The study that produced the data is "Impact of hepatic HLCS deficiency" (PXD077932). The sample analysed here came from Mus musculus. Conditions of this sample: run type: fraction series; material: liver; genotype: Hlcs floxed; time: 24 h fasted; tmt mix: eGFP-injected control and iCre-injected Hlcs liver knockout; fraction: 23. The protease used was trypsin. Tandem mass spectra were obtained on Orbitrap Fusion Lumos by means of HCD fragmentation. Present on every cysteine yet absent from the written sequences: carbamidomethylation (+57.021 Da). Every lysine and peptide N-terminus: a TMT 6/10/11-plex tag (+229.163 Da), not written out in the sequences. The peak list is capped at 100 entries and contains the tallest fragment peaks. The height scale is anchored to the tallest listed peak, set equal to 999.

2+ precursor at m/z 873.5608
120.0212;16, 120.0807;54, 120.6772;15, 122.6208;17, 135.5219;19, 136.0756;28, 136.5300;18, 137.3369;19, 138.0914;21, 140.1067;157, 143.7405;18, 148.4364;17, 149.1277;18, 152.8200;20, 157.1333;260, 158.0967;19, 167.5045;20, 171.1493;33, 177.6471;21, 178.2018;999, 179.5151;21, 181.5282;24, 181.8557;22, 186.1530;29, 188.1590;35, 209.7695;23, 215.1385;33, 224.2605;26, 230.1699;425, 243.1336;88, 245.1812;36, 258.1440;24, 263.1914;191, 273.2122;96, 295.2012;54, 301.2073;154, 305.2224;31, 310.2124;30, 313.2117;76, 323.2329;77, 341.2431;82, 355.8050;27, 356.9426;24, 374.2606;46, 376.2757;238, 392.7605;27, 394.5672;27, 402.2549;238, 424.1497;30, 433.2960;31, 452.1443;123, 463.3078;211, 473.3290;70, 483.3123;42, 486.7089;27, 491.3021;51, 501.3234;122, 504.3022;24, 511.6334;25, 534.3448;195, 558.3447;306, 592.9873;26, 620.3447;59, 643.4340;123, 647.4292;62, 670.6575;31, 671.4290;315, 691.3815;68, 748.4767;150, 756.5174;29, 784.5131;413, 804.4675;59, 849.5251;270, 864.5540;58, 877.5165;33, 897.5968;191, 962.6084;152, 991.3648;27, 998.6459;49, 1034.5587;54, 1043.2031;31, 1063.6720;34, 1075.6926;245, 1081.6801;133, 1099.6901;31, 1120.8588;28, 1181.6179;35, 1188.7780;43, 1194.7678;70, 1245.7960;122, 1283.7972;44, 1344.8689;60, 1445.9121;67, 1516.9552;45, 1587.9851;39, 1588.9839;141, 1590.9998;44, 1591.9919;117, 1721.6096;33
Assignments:
ion	m/z
y1 +K	376.28
y2 +S	463.31
y3 +A	534.34
y4 +I	647.43
y5 +T	748.48
y6 +T	849.53
y7 +I	962.61
y8 +L	1075.69
y9 +I	1188.78
y10 +G	1245.80
y11 +V	1344.87
y12 +T	1445.91
b1 +A	301.21
b2 +T	402.25
b3 +V	501.32
b4 +G	558.34
b5 +I	671.43
b6 +L	784.51
b7 +I	897.60
b8 +T	998.65
b9 +T	1099.69
b3-H2O	483.31
b9-H2O	1081.68
b10-H2O	1194.77
a1	273.21
a2	374.26
a3	473.33
a5	643.43
a6	756.52
precursor-H2O++	864.55
internal-IT	215.14
internal-TVG	258.14
cleaved tag	230.17
Proposed sequence: ATVGILITTIASK
Match confidence: 0.99
Formula: C74[13C]8H146N16[15N]2O22
Monoisotopic mass: 1745.1068 Da
Share of listed intensity explained: 54%
Backbone bonds with an ion: 12 of 12
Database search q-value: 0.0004
Species: Mus musculus